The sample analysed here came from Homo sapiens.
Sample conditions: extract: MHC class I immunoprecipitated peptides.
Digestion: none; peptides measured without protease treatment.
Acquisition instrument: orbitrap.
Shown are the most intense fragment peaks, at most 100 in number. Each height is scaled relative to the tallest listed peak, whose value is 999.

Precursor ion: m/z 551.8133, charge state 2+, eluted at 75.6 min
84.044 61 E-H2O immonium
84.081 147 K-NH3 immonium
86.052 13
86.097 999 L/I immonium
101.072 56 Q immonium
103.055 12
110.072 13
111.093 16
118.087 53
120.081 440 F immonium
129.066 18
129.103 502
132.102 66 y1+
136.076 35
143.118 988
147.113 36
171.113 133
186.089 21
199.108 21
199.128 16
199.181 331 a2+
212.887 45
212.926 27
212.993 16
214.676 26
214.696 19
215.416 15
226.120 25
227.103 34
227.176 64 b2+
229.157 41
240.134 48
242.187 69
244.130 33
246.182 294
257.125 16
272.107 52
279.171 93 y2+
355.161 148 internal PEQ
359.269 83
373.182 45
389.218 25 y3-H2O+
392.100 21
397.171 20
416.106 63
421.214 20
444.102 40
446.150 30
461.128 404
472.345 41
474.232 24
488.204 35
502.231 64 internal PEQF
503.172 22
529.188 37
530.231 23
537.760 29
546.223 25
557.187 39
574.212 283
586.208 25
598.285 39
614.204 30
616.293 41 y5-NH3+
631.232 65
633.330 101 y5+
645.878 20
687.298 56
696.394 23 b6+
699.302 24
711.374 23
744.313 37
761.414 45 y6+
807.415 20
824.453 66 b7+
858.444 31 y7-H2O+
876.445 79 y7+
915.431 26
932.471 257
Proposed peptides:
* LLDKPEQFL | near certain
Elemental formula: C52H83N11O15
Monoisotopic mass: 1101.6070 Da
Error: +4.6 ppm
Bond coverage: 6 of 8
Organism: Homo sapiens
Measured neutral mass: 1101.612 Da
Stretches of unproven order: P5-E6